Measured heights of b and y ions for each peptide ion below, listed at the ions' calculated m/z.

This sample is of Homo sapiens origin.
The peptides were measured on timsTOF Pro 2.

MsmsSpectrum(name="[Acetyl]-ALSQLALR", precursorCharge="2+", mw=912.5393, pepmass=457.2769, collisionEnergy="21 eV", m_z=[359.240, 442.230, 472.324, 555.314, 600.383, 687.415, 739.435, 800.499], intensity=[78, 77, 80, 100, 60, 83, 39, 43], assignment=["y3", "b4", "y4", "b5", "y5", "y6", "b7", "y7"])

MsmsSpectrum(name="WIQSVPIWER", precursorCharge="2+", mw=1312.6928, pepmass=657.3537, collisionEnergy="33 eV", m_z=[300.171, 428.229, 490.241, 515.261, 603.325, 614.330, 700.378, 799.446, 886.478, 1014.537, 1127.621], intensity=[46, 54, 70, 29, 39, 35, 71, 25, 100, 76, 29], assignment=["b2", "b3", "y3", "b4", "y4", "b5", "y5", "y6", "y7", "y8", "y9"])

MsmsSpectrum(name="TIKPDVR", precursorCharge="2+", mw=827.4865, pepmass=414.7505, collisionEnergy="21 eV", m_z=[274.187, 389.214, 486.267, 555.314, 614.362, 727.446], intensity=[8, 16, 100, 68, 59, 14], assignment=["y2", "y3", "y4", "b5", "y5", "y6"])

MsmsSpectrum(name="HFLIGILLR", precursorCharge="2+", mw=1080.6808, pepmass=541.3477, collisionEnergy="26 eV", m_z=[285.135, 398.219, 401.287, 511.303, 514.371, 571.393, 681.408, 684.477, 797.561, 907.576, 944.629], intensity=[83, 29, 25, 20, 33, 87, 27, 52, 100, 25, 62], assignment=["b2", "b3", "y3", "b4", "y4", "y5", "b6", "y6", "y7", "b8", "y8"])

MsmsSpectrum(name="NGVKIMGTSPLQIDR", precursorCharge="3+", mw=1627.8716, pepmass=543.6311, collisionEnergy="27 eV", m_z=[371.216, 403.230, 531.289, 644.373, 670.374, 700.381, 741.425, 801.429, 828.457, 888.461, 986.527, 1098.598], intensity=[100, 18, 30, 42, 20, 30, 36, 38, 56, 31, 43, 34], assignment=["y6^2", "y3", "y4", "y5", "b13^2", "b7", "y6", "b8", "y7", "b9", "y9", "b11"])